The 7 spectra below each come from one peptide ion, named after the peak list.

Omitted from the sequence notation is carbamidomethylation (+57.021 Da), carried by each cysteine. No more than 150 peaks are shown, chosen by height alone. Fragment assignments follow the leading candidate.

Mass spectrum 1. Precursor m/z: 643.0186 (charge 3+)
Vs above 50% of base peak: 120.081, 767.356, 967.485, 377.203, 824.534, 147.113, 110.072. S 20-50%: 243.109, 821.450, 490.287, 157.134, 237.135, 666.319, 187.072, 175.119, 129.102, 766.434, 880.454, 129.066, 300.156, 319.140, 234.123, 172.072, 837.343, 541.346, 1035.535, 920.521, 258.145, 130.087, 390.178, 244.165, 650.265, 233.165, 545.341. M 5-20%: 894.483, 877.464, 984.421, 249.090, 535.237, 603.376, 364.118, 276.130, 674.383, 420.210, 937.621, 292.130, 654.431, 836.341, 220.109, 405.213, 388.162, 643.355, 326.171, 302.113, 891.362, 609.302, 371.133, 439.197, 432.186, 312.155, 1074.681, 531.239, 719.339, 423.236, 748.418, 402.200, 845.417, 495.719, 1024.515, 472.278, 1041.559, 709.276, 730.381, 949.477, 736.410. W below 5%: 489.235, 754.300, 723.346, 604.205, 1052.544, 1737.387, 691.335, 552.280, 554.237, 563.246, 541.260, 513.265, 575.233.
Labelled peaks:
ion	m/z
y(1)	175.119
y(5)	541.346
y(6)	654.431
y(8)	824.534
y(9)	937.621
y(10)	1074.681
b(2)	237.135
b(8)^2	495.719
b(7)-NH3	836.341
Imm-H	110.072
Best candidate: VHQEEETHLGILGPVIR
Certainty: 90%
Calculated mass: 1926.0323 Da
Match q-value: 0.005
Protein: Hephaestin (Heph, Q9Z0Z4)
Residues: 445-461
Organism: Mus musculus
Residues the ladder does not order: V1-H2, Q3-T7, G10-I11, G13-I16

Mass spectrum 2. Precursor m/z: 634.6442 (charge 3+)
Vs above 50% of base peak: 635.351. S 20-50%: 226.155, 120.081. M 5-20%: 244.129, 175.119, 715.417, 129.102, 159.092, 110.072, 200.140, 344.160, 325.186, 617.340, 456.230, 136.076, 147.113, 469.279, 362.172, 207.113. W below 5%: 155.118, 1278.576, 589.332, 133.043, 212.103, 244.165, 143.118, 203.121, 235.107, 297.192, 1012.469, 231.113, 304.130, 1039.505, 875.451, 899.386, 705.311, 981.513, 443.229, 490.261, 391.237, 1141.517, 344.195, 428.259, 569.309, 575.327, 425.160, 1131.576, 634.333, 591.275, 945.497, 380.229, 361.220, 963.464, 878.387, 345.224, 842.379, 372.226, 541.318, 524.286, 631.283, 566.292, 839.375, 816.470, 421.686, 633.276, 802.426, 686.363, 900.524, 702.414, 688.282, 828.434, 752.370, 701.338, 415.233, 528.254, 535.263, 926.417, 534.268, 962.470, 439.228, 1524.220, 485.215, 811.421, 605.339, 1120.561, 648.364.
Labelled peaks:
ion	m/z
y(1)	175.119
y(4)	591.275
y(5)	705.311
y(6)	842.379
y(6)^2	421.686
y(7)	899.386
y(8)	1012.469
y(9)	1141.517
y(10)	1278.576
y(5)-NH3	688.282
y(10)-NH3^2	631.283
a(2)	143.118
Imm-H	110.072
Imm-C(cam)	133.043
Imm-W	159.092
Best candidate: GLWGPIHELGHNQQCR
Certainty: 99%
Calculated mass: 1900.9115 Da
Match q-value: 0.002
Protein: TRPM8 channel-associated factor 2 (Tcaf2, Q921K8)
Residues: 752-767
Organism: Mus musculus
Residues the ladder does not order: G1-I6, Q13-C15

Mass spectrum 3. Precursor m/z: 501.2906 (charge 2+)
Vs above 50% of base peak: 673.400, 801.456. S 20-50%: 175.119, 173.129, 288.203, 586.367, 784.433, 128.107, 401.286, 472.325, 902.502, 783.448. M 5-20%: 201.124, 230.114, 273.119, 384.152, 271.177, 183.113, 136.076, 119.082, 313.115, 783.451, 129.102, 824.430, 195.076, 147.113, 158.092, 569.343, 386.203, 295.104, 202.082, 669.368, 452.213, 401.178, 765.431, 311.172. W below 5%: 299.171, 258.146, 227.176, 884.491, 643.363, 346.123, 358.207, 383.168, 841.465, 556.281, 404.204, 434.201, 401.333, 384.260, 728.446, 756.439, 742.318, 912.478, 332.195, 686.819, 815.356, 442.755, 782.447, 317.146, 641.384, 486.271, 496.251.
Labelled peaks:
ion	m/z
y(1)	175.119
y(2)	288.203
y(3)	401.286
y(4)	472.325
y(5)	586.367
y(6)	673.400
y(7)	801.456
y(8)	902.502
b(2)	201.124
y(1)-NH3	158.092
y(2)-NH3	271.177
y(3)-NH3	384.260
y(5)-NH3	569.343
y(7)-H2O	783.448
y(7)-NH3	784.433
y(8)-H2O	884.491
y(8)-H2O^2	442.755
b(2)-H2O	183.113
b(3)-H2O	311.172
a(2)	173.129
SN internal	202.082
IL internal	227.176
TQ internal	230.114
SNA internal	273.119
NAI internal	299.171
TQS internal	317.146
SNAI internal	386.203
QSNA internal	401.178
Best candidate: VTQSNAILR
Certainty: 99%
Calculated mass: 1000.5665 Da
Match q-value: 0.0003
Residues the ladder does not order: none

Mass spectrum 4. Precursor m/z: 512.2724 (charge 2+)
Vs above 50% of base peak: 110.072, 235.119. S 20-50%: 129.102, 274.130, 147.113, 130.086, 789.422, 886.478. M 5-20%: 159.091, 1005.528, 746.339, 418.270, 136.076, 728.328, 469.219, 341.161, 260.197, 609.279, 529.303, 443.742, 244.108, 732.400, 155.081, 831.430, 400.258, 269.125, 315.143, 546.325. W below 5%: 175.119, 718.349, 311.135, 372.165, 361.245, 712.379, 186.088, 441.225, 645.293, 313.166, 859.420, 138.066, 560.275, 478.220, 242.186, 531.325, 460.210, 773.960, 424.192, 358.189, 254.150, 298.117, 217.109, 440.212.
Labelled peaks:
ion	m/z
y(1)	147.113
y(2)	260.197
y(3)	361.245
y(4)	418.270
y(5)	546.325
y(6)	732.400
y(7)	789.422
y(8)	886.478
y(8)^2	443.742
b(2)	235.119
b(4)	478.220
y(1)-H2O	129.102
y(1)-NH3	130.086
y(2)-H2O	242.186
y(4)-H2O	400.258
y(5)-NH3	529.303
y(6)-NH3^2	358.189
b(2)-H2O	217.109
b(3)-H2O	274.130
b(4)-H2O	460.210
b(6)-H2O	645.293
b(7)-H2O	746.339
b(8)-H2O	859.420
PG internal	155.081
QG internal	186.088
GW internal	244.108
WQ internal	315.143
PGW internal	341.161
GWQ internal	372.165
PGWQ internal	469.219
Imm-H	110.072
Imm-W	159.091
Best candidate: HPGWQGTLK
Certainty: 99%
Calculated mass: 1022.5298 Da
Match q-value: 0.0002
Protein: Bile salt-activated lipase (Cel, Q64285)
Residues: 68-76
Organism: Mus musculus
Residues the ladder does not order: none

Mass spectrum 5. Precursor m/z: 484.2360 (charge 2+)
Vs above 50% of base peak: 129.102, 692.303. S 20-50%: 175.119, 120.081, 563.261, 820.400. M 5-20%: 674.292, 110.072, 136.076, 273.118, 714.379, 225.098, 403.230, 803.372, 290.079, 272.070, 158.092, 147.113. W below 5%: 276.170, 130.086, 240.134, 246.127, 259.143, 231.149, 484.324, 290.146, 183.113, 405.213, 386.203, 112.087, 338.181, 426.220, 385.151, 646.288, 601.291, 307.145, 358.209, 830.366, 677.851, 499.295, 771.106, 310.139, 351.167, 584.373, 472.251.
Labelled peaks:
ion	m/z
y(1)	175.119
y(2)	290.146
y(3)	403.230
y(4)	563.261
y(5)	692.303
y(6)	820.400
b(2)	276.170
b(3)	405.213
y(1)-NH3	158.092
y(2)-NH3	273.118
y(3)-NH3	386.203
y(5)-H2O	674.292
y(6)-NH3	803.372
b(2)-NH3	259.143
EC-H2O internal	272.070
EC internal	290.079
Imm-R-NH3	112.087
Imm-F	120.081
Best candidate: FKECLDR
Certainty: 99%
Calculated mass: 966.4593 Da
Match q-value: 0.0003
Protein: N-alpha-acetyltransferase 15, NatA auxiliary subunit (Naa15, Q80UM3)
Residues: 306-312
Organism: Mus musculus
Residues the ladder does not order: none

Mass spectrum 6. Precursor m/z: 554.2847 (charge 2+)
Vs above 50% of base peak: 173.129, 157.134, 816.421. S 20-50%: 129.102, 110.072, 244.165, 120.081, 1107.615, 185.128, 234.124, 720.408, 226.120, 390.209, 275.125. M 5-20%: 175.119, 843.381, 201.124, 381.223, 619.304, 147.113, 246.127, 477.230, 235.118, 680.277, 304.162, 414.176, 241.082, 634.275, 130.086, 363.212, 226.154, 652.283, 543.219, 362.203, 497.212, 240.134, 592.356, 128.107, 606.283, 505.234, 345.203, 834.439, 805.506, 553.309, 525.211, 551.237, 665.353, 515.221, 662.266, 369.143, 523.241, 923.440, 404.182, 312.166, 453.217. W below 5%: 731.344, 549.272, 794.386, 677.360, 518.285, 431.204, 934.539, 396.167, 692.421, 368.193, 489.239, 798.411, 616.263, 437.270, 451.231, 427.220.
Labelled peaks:
ion	m/z
y(1)	147.113
y(2)	244.165
y(3)	381.223
y(4)	518.285
y(5)	665.353
y(6)	794.386
y(7)	923.440
b(2)	185.128
y(1)-H2O	129.102
y(1)-NH3	130.086
y(2)-H2O	226.154
y(3)-H2O	363.212
y(7)-H2O^2	453.217
a(2)	157.134
EFH-H2O internal	396.167
EFH internal	414.176
EEFH internal	543.219
EFHH internal	551.237
Imm-H	110.072
Imm-F	120.081
Best candidate: ALEEFHHPK
Certainty: 99%
Calculated mass: 1106.5509 Da
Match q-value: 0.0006
Protein: Hydroxylysine kinase (Hykk, Q5U5V2)
Residues: 160-168
Organism: Mus musculus
Residues the ladder does not order: A1-L2

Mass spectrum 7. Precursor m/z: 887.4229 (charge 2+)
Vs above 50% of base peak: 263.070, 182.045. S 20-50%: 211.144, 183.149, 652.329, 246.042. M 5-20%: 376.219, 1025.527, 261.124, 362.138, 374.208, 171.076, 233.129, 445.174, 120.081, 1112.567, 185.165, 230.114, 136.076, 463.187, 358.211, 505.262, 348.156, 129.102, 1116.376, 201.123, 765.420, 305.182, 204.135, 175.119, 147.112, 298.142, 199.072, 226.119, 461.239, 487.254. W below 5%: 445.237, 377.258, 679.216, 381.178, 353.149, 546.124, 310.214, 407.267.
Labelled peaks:
ion	m/z
y(1)	147.112
y(2)	204.135
y(3)	305.182
y(4)	376.219
y(5)	505.262
y(6)	652.329
y(7)	765.420
y(9)	1025.527
y(10)	1112.567
b(2)	263.070
b(3)	362.138
b(4)	463.187
y(1)-H2O	129.102
y(4)-H2O	358.211
y(5)-H2O	487.254
b(2)-CH4SO	199.072
b(3)-CH4SO	298.142
b(4)-H2O	445.174
VT internal	201.123
TQ internal	230.114
PY-CO internal	233.129
PY internal	261.124
SPY internal	348.156
PYL internal	374.208
SPYL internal	461.239
Imm-F	120.081
Imm-Y	136.076
Best candidate: DM(+15.99)VTQASPYLFEATGK
Certainty: 99%
Calculated mass: 1772.8291 Da
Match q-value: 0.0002
Protein: Calcium-activated chloride channel regulator 1 (Clca1, Q9D7Z6)
Residues: 55-70
Organism: Mus musculus
Residues the ladder does not order: D1-M2, Q5-A6, P8-Y9

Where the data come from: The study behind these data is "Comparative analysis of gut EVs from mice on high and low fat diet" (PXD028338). The sample originates from Mus musculus. Sample conditions: material: small intestine-derived extracellular vesicles; treatment: high-fat diet; extract: ultracentrifugation and sucrose cushion EV pellet. The protease here was trypsin. Acquired on Q Exactive HF.